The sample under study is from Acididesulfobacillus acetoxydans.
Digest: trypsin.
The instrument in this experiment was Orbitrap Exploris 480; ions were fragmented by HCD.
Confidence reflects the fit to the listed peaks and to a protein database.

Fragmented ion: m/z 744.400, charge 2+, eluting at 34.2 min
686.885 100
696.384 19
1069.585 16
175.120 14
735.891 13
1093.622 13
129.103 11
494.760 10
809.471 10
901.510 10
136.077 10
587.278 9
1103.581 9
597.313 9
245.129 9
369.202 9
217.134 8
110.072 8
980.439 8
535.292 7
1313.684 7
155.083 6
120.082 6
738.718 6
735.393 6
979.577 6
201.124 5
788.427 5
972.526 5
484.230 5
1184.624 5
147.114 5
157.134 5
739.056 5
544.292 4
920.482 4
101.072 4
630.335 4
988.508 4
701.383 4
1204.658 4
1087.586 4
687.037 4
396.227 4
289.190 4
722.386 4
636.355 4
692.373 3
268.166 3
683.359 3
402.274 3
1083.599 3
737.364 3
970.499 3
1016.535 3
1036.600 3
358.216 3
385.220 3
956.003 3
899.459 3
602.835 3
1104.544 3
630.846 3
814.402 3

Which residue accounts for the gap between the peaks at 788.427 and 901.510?
Taking the difference yields 113.083, in agreement with leucine or isoleucine (L/I), residue mass 113.084.

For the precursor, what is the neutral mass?
First m/z − 1.00728, then × 2: 1486.785 Da.

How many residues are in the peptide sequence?
Peptide length = 13 residues.

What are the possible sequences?
#1 DLRSDLAQALTER	0.99

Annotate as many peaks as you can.
immonium Q: 101.07
y1: 175.12
a2: 201.12
b3: 385.22
b5: 587.28
y11(2+): 630.34
y12(2+): 686.89
precursor-H2O(2+): 735.39
precursor-NH3(2+): 735.89
y7: 788.43
b8: 899.46
y8: 901.51
b9: 970.50
y9: 1016.54
b10: 1083.60
y10: 1103.58
b11: 1184.62
b12: 1313.68
Likely co-fragmented peptide: LAPFLTYDQDPYIVIDHGR (3+), giving y3 369.20, y4 484.23, y5 597.31, y6 696.38, y8 972.53, y9 1069.59